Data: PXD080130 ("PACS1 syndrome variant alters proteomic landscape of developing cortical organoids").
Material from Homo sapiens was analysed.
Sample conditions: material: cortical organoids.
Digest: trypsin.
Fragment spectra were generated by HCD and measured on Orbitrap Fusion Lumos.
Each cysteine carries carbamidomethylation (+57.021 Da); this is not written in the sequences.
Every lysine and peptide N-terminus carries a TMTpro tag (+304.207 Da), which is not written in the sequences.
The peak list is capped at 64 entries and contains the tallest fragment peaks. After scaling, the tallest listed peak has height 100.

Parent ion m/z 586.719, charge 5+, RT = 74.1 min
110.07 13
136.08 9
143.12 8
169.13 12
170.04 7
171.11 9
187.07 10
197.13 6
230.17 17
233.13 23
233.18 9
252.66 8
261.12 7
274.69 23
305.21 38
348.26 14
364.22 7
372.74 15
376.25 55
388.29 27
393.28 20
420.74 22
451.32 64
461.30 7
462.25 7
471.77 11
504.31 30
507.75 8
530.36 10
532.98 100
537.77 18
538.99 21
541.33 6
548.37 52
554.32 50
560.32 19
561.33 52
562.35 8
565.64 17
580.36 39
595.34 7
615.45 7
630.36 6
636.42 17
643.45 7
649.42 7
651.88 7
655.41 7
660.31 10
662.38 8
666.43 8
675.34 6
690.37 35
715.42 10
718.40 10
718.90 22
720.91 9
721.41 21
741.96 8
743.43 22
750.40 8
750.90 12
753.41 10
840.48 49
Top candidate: AQGEPVAGHES[Phospho]PKIPYEK
Est. probability: 99%
Other candidates: nothing close
Modifications: phosphorylation on S11
Chemical formula: C110[13C]21H209N26[15N]6O40P
Calculated monoisotopic mass: 2928.5568 Da
Intensity explained: 41%
Backbone bonds with an ion: 9 of 17
Source protein: Protein transport protein Sec31A (SEC31A, O94979)
Location: 789-806
Organism: Homo sapiens
Measured neutral mass: 2928.559 Da
Order not fixed by the main ion series: P5-S11, P12-I14
Ion assignments: 110.07 [imm. H], 136.08 [imm. Y], 305.21 [whole tag], 348.26 [a1], 376.25 [b1], 420.74 [y4²⁺], 451.32 [y1], 462.25 [PVAGH internal], 504.31 [b2], 561.33 [b3], 562.35 [y2-H2O], 580.36 [y2], 643.45 [PKI internal], 662.38 [a4], 675.34 [b11-H3PO4²⁺], 690.37 [b4], 741.96 [y7²⁺], 743.43 [y3], 840.48 [y4]